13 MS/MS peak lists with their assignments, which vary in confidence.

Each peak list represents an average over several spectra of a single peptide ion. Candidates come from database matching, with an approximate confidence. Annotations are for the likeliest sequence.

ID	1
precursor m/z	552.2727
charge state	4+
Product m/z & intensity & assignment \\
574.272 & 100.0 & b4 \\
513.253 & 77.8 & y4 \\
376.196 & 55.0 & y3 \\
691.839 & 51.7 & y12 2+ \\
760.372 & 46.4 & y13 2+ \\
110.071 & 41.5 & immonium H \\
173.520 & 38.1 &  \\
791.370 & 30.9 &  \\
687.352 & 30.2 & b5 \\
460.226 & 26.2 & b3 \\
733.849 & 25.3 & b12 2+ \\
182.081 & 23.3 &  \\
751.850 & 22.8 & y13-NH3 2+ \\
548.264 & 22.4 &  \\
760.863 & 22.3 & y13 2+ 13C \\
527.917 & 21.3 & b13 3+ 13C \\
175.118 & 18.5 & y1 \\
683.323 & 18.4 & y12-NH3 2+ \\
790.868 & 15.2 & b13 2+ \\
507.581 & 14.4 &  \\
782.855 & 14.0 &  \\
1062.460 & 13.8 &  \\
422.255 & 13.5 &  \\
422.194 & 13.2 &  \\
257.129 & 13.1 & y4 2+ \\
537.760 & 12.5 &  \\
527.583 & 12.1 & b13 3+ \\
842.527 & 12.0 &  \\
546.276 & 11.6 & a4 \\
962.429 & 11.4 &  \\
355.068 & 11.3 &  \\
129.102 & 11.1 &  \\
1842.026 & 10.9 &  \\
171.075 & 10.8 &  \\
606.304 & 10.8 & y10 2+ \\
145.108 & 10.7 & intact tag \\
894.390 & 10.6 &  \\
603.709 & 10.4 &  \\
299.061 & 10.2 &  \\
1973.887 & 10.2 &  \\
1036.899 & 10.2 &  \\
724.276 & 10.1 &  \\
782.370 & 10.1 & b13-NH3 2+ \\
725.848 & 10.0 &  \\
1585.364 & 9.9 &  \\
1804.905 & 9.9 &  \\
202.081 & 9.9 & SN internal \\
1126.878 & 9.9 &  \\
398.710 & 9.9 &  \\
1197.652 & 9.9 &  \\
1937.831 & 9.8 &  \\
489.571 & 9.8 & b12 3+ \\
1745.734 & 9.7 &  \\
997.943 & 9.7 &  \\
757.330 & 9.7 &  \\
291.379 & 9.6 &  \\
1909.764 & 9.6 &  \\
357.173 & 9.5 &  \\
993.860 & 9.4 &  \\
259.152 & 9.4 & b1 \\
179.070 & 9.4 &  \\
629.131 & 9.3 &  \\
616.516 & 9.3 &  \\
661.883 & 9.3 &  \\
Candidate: (+144.10)-NSNNIHGNRNSNNIHSNR [99%]
Calculated mass: 2205.0618 Da
Order not shown by the fragments: S2-N3, G7-N8, R9-N12, S16-N17

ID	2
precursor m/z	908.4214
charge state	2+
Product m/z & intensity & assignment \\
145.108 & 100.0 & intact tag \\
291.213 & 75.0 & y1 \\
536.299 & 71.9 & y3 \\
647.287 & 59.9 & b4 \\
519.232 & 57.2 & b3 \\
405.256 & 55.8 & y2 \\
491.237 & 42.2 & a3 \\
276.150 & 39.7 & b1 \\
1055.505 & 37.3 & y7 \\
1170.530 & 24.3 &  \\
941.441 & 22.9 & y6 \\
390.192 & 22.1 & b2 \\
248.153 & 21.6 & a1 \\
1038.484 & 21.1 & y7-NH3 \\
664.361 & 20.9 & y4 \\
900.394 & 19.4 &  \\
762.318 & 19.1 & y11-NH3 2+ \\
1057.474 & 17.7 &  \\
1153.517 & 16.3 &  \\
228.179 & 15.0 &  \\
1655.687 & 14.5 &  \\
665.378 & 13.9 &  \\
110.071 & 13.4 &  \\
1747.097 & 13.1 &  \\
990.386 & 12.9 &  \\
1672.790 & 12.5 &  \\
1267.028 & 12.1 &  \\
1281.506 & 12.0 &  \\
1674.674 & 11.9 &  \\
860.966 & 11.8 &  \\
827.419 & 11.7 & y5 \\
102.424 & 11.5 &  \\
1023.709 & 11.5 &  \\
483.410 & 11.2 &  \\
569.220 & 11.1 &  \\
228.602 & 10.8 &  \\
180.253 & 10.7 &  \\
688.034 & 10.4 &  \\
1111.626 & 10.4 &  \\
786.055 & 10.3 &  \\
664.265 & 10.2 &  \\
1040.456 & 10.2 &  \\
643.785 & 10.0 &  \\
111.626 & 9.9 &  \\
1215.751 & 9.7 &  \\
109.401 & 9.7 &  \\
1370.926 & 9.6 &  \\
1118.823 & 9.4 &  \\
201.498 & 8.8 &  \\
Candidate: (+144.10)-MNEQNNNYQMNK(+144.10) [99%]
Calculated mass: 1814.8283 Da
Order not shown by the fragments: none

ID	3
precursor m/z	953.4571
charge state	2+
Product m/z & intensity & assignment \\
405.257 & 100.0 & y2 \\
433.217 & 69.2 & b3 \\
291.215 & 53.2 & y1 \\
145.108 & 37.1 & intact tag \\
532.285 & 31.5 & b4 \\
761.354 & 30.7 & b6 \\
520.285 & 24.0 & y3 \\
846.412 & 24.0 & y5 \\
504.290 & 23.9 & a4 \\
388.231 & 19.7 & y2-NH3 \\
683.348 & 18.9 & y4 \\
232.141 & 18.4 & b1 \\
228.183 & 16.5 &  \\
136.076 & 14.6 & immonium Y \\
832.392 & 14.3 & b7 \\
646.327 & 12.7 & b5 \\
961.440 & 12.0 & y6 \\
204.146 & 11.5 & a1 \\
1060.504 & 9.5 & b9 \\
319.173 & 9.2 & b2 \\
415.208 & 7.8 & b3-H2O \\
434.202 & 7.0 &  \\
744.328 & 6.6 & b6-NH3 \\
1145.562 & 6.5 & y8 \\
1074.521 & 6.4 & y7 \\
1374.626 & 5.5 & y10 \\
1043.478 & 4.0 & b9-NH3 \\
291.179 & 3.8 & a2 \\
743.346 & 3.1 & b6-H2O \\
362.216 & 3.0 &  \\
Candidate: (+144.10)-SSNVNDALDYYDNK(+144.10) [99%]
Calculated mass: 1904.8996 Da
Order not shown by the fragments: none

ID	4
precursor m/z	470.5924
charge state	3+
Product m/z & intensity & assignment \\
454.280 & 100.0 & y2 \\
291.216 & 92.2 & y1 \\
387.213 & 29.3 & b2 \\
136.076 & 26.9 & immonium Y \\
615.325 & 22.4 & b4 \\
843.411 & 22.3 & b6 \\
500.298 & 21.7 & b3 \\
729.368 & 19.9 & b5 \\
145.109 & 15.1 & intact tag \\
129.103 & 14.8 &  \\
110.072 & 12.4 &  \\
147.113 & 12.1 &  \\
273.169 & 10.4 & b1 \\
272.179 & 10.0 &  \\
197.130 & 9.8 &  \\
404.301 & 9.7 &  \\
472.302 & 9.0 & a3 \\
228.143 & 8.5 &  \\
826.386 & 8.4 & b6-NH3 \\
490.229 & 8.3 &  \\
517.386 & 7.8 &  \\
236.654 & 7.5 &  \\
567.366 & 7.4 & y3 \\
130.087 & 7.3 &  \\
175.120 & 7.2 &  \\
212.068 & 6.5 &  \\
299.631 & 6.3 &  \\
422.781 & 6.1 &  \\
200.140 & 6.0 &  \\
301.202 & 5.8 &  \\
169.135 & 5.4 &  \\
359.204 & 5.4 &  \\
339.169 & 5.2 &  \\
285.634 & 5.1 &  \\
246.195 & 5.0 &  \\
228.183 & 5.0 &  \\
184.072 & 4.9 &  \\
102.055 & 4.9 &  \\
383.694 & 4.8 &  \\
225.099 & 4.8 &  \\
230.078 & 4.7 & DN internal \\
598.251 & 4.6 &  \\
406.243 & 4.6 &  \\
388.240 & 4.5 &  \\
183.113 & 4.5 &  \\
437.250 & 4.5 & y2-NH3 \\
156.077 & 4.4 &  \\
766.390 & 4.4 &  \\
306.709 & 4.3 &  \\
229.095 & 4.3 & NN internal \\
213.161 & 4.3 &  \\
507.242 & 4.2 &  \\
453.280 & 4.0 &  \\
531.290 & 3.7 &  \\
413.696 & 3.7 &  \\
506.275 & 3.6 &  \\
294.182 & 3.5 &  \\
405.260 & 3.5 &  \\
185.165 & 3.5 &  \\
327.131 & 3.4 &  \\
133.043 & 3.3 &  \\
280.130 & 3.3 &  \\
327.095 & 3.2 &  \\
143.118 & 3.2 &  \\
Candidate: (+144.10)-QNIDNNIYK(+144.10) [99%]
Calculated mass: 1408.7554 Da
Order not shown by the fragments: none

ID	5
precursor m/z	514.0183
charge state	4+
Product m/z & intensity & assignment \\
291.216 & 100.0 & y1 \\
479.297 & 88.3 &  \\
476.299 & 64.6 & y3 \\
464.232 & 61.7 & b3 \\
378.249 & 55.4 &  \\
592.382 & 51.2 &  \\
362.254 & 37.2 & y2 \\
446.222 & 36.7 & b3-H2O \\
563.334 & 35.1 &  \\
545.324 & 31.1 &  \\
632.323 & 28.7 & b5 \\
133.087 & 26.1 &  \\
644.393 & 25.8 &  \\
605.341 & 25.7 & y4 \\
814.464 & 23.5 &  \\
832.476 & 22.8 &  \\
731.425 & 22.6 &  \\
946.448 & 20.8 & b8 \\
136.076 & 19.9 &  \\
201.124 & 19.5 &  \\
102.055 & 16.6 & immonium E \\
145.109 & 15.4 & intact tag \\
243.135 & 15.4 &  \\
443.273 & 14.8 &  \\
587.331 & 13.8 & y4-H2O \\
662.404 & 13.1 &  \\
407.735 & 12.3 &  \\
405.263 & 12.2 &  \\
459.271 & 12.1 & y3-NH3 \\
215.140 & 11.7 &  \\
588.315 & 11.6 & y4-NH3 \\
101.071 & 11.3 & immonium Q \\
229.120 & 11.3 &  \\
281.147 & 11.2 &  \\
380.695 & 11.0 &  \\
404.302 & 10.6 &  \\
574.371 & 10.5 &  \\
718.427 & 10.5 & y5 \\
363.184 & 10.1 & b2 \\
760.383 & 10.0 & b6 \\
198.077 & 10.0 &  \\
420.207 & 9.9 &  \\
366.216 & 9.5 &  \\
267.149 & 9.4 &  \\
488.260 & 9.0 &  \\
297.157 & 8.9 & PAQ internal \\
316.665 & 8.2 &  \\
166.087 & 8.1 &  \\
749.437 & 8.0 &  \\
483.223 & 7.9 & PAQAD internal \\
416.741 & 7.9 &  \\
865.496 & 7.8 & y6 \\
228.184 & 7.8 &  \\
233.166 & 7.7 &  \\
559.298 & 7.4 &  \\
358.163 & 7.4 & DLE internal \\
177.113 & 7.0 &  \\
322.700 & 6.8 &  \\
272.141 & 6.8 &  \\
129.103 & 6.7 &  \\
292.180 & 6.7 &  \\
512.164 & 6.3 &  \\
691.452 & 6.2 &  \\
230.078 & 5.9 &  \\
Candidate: (+144.10)-SMTPAQADLEFLENAK(+144.10) [99%]
Calculated mass: 2052.0441 Da
Order not shown by the fragments: S1-M2, P4-A5, A7-D8, L9-E10

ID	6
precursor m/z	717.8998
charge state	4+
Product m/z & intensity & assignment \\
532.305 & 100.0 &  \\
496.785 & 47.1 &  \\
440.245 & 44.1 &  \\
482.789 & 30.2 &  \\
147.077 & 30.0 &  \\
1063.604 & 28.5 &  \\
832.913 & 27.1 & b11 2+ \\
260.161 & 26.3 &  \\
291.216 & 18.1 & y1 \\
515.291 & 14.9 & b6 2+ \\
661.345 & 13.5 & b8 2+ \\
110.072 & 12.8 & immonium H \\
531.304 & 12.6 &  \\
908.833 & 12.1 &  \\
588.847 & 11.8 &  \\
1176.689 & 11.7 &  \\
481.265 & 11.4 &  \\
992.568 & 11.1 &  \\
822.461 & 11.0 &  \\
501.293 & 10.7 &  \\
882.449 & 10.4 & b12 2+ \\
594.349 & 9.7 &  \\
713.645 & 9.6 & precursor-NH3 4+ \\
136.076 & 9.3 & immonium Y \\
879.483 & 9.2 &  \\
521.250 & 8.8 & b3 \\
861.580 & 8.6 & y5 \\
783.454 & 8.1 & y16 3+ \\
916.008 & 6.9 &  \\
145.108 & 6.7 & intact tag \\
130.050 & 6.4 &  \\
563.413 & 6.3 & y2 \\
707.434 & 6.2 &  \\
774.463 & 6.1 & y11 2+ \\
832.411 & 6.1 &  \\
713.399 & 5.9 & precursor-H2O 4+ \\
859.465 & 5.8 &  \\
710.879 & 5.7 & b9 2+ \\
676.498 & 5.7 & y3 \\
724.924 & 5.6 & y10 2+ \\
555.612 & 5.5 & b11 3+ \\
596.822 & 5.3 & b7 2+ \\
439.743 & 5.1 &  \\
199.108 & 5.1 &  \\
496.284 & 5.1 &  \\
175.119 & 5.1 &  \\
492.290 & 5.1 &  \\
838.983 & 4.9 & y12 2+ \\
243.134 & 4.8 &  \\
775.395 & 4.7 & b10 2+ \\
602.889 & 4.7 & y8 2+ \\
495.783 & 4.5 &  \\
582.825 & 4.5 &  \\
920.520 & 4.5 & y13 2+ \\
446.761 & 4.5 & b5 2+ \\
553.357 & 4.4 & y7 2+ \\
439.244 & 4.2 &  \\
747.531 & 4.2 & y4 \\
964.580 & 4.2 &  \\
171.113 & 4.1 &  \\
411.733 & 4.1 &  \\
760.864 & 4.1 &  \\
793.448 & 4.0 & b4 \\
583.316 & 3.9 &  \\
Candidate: (+144.10)-NFDK(+144.10)VHYEVEDVIMNALK(+144.10)K(+144.10) [99%]
Calculated mass: 2867.5703 Da
Order not shown by the fragments: N1-D3, I13-M14

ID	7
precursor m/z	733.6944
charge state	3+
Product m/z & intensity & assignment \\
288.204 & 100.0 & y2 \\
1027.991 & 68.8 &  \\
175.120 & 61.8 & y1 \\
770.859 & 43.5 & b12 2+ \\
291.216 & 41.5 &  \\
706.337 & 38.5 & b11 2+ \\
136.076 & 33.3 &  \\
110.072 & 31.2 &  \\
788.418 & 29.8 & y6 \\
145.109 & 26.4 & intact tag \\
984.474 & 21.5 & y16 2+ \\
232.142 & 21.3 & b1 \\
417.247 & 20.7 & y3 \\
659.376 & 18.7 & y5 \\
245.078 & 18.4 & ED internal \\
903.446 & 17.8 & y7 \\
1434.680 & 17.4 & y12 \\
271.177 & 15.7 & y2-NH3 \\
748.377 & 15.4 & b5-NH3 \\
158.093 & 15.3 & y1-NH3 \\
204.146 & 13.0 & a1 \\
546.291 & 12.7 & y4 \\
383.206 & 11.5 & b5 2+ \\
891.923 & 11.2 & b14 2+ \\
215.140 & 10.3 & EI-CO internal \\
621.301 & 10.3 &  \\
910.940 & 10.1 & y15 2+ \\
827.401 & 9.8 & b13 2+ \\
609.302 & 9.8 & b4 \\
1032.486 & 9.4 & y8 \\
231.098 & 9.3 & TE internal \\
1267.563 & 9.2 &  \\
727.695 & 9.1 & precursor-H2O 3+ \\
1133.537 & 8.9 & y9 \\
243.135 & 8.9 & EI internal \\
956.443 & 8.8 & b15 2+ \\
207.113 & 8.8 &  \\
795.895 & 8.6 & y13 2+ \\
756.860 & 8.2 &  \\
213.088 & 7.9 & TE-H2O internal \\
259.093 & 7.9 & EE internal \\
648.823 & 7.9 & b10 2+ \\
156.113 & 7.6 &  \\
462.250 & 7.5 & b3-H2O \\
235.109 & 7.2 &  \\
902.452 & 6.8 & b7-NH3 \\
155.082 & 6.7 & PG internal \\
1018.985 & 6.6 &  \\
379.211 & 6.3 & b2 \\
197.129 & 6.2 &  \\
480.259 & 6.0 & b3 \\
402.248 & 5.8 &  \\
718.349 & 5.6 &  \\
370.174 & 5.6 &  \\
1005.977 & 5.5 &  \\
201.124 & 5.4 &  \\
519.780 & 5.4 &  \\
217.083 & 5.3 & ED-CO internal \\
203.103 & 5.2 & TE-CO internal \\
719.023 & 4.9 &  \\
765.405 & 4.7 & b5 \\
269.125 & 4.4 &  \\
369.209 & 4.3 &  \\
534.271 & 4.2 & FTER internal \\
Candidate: (+144.10)-SFTERPGFTEDEIEEIR [99%]
Calculated mass: 2198.0613 Da
Order not shown by the fragments: P6-F8

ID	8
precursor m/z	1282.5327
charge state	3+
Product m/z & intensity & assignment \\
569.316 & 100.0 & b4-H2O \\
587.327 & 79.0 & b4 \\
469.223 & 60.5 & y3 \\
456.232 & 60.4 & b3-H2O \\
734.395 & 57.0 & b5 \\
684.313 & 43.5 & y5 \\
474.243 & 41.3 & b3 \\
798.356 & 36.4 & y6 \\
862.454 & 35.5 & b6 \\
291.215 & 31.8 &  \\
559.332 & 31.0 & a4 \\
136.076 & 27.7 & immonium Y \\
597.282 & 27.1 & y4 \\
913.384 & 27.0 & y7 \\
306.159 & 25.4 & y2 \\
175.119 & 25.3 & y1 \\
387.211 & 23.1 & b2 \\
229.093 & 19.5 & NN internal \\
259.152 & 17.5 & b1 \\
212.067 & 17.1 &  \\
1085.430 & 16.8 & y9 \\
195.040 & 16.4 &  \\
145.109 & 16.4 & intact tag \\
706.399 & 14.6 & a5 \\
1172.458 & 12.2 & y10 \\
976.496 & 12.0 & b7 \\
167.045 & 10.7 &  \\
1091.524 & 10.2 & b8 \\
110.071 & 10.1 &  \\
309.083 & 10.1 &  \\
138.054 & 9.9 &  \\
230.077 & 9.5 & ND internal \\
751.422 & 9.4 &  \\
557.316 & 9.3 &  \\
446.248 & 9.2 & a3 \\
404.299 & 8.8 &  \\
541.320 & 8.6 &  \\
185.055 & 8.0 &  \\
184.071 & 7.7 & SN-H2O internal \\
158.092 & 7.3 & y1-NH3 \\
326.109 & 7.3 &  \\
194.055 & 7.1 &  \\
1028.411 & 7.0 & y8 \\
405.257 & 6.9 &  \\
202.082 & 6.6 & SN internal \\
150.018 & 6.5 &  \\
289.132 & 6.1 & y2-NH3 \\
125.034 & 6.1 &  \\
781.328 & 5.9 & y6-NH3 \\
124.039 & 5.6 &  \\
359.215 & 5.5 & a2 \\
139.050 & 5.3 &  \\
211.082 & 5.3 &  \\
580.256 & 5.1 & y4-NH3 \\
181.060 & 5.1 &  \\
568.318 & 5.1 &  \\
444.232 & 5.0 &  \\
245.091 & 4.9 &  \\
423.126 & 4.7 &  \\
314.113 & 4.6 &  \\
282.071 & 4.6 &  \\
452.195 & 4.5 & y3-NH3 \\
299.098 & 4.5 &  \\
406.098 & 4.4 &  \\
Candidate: (+144.10)-NQSLFQNDESNNNNNNFSGYNNSGDDNSQYMR [99%]
Calculated mass: 3844.5762 Da
Order not shown by the fragments: E9-N22

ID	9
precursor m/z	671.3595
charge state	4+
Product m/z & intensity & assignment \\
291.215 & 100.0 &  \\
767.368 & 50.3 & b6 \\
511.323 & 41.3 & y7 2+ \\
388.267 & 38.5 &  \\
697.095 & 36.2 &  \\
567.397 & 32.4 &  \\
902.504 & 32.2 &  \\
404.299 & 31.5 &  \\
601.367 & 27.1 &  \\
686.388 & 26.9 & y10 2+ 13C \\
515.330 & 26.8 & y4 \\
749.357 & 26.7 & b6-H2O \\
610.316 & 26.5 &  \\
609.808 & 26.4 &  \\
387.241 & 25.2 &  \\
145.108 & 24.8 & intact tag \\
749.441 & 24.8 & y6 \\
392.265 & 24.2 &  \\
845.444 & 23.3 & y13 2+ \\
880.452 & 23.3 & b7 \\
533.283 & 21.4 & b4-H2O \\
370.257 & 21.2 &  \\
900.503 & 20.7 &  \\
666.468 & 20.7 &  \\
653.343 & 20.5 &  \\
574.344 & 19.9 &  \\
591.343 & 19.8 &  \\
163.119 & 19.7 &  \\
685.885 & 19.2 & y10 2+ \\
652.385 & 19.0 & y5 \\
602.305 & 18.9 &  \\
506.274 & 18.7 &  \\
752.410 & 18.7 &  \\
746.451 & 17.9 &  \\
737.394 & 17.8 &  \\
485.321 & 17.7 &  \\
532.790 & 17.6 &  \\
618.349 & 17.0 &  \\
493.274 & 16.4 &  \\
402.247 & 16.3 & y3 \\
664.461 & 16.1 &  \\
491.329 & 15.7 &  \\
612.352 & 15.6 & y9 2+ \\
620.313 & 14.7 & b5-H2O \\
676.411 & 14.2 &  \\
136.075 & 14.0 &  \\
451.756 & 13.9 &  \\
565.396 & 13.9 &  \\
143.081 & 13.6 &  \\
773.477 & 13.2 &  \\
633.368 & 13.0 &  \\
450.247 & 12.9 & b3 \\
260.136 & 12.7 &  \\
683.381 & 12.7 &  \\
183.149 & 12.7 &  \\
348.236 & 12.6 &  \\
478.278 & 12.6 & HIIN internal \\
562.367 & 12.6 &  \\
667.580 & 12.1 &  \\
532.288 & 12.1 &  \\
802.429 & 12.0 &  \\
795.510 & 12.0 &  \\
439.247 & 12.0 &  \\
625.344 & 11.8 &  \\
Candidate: (+144.10)-SFATSELISTMFSDK(+144.10)PHIINR [99%]
Calculated mass: 2681.4091 Da
Order not shown by the fragments: S1-A3, T4-E6, S9-M11, S13-D14, I19-R21

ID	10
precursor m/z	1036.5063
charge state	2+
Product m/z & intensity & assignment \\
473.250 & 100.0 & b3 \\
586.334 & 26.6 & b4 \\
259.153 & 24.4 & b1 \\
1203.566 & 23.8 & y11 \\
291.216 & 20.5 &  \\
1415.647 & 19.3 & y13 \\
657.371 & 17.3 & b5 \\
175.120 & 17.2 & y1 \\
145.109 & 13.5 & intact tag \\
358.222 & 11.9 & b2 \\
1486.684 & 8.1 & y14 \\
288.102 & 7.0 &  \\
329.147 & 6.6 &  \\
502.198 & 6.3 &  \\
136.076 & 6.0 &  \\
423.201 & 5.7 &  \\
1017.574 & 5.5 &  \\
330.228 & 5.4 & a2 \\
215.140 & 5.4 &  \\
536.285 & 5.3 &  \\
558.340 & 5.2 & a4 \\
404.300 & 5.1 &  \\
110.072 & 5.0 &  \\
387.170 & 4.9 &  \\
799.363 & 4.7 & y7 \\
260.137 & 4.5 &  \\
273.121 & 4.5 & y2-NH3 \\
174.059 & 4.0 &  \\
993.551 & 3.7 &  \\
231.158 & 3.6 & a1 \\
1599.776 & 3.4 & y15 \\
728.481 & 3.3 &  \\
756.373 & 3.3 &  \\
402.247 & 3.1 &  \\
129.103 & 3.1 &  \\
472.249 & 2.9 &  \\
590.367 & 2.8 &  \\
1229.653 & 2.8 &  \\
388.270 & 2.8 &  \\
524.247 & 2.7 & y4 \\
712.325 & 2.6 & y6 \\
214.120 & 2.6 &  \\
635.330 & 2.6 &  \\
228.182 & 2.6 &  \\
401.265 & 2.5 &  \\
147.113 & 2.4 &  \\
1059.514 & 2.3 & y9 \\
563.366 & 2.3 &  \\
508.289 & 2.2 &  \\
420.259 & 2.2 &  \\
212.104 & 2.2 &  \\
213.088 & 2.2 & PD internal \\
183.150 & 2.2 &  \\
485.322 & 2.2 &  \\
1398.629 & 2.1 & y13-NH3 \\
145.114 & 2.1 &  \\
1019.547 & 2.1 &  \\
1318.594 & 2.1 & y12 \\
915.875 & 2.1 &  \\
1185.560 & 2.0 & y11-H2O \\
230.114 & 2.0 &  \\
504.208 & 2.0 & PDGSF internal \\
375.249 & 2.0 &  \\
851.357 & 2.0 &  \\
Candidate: (+144.10)-NVDIAPDGSFISSTSFDR [99%]
Calculated mass: 2070.9980 Da
Order not shown by the fragments: G8-S9, F10-I11, S13-T14, S15-D17

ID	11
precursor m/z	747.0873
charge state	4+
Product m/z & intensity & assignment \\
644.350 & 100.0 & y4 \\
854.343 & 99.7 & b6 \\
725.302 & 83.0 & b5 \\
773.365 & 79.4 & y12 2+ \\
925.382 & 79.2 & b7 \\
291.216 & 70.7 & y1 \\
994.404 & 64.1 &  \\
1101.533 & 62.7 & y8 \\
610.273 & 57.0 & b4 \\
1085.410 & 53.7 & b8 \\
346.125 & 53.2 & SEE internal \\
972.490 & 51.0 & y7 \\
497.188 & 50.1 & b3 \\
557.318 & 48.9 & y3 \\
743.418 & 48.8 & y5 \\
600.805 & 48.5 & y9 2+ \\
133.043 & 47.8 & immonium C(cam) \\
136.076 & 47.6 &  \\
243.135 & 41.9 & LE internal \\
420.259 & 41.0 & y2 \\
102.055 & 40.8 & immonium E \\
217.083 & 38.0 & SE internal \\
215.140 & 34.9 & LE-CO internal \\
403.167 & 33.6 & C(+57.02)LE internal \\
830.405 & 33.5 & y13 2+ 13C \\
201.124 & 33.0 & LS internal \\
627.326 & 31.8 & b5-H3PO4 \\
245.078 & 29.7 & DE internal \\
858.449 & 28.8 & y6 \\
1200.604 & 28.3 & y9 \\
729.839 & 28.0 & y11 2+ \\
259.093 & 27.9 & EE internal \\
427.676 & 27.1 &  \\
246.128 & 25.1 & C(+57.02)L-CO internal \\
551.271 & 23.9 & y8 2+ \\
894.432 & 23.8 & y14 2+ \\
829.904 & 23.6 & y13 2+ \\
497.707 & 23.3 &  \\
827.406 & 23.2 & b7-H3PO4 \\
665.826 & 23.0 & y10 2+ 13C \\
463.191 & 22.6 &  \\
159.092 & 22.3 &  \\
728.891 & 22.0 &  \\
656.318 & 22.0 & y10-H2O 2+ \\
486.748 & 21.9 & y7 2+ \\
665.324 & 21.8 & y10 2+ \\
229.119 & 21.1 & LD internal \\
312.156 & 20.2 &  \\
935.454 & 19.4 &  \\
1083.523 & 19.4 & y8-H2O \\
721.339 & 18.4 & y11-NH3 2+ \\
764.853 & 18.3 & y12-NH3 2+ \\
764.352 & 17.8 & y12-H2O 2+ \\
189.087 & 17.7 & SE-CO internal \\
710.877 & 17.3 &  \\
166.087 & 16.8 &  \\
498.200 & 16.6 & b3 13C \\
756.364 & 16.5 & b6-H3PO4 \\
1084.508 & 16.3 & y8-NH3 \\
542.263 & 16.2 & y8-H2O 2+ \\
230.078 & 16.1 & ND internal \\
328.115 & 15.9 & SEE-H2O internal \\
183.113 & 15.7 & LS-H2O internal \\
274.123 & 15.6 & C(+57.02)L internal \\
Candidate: (+144.10)-S(+79.97)NALDEAC(+57.02)LELSEEVENDVSHEK(+144.10) [99%]
Calculated mass: 2984.3202 Da
Order not shown by the fragments: S1-A3

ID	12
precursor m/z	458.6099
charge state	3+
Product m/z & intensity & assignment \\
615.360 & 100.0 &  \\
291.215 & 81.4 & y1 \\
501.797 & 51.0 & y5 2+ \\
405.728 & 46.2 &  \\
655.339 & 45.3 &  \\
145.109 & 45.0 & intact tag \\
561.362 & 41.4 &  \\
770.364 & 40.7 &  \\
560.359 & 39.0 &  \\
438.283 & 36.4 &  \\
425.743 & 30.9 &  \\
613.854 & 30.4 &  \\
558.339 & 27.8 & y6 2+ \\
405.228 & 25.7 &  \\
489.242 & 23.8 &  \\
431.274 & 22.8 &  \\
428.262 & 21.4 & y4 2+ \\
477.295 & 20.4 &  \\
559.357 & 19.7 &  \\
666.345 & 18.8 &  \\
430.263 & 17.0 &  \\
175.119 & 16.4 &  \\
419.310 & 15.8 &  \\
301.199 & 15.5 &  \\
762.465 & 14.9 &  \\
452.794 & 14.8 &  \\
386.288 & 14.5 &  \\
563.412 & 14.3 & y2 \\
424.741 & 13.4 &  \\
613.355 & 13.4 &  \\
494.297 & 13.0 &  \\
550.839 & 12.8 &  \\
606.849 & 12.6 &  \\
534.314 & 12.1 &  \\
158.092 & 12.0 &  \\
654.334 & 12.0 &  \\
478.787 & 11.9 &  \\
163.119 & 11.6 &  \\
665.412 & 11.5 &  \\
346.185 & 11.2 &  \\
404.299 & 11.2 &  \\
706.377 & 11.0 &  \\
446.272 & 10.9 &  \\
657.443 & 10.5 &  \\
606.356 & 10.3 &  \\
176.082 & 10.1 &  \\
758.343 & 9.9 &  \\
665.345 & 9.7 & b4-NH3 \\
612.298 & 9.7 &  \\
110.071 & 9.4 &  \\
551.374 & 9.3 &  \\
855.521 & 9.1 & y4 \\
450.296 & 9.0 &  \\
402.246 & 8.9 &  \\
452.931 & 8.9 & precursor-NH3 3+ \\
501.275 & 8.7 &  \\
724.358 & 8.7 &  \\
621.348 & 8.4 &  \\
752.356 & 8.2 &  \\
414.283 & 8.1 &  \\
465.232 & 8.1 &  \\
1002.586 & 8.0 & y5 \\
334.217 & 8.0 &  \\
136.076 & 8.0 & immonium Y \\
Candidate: (+144.10)-NIFYEK(+144.10)K(+144.10) [55%]; alternatively (+144.10)-NLEK(+144.10)YFK(+144.10) [45%]

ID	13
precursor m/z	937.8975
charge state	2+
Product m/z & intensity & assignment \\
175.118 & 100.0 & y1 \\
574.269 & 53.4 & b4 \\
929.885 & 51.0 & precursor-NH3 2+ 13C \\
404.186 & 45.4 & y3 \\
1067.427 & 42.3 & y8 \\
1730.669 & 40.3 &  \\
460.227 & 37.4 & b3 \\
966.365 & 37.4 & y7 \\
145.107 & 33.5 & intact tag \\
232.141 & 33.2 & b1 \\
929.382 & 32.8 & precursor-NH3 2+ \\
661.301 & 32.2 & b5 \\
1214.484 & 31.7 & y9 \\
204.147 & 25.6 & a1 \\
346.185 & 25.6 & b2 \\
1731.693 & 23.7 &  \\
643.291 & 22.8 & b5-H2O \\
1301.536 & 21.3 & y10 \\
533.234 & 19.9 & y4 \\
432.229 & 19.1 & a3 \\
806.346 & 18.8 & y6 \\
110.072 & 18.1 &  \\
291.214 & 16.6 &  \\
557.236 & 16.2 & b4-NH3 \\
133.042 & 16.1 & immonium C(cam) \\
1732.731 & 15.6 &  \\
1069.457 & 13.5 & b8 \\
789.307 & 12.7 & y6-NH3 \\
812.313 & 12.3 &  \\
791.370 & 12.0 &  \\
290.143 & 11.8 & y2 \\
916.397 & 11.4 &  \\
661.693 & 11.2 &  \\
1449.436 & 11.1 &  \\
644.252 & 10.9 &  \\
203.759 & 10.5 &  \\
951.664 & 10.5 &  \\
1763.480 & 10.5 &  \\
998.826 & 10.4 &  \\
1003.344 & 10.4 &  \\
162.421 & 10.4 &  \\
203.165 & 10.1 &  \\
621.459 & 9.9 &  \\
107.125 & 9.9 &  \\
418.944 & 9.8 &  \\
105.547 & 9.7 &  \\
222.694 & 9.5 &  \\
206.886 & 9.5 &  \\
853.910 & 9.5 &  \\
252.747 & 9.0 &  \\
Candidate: (+144.10)-SNNNSFTC(+57.02)C(+57.02)LENDR [99%]
Calculated mass: 1873.7805 Da
Order not shown by the fragments: C9-L10

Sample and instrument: Species sampled: Plasmodium falciparum. Fragmentation was carried out by HCD.